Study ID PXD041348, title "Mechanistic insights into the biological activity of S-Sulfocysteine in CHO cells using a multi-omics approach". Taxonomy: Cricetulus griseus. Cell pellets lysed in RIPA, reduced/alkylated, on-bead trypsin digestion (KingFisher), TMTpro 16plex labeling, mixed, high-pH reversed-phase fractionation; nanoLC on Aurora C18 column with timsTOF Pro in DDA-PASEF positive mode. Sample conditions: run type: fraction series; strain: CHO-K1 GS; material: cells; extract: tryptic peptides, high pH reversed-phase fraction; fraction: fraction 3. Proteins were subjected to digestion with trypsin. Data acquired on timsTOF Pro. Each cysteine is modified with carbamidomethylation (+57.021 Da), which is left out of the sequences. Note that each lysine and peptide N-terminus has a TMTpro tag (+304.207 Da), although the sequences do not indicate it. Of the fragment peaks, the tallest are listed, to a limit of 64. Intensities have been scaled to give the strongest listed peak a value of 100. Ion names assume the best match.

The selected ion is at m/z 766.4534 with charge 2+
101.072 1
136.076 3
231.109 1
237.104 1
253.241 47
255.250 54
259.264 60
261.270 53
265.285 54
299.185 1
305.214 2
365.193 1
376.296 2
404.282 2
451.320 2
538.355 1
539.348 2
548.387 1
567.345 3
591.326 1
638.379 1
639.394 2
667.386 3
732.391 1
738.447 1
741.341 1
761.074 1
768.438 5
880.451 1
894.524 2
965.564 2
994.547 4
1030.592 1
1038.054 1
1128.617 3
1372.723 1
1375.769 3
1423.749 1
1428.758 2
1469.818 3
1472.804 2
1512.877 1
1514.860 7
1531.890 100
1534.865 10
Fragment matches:
y1 +K 451.320
y2 +S 538.355
y3 +E 667.386
y5 +QV 894.524
y6 +A 965.564
y7 +Y 1128.617
b1 +V 404.282
b2 +Y 567.345
b3 +A 638.379
b6 +QVE 994.547
a2 539.348
p 1531.890
imm. Q 101.072
imm. Y 136.076
whole tag 305.214
Suggested sequence: VYAQVESK
Estimated probability: 90%
Lower-ranked matches: n/a
Formula: C57[13C]14H116N12[15N]4O20; Cleavages seen: 6 of 7; Protein: Large ribosomal subunit protein mL40 (Mrpl40, G3HEN4); Position in protein: 198-205; Species: Cricetulus griseus; Precursor neutral mass: 1530.892 Da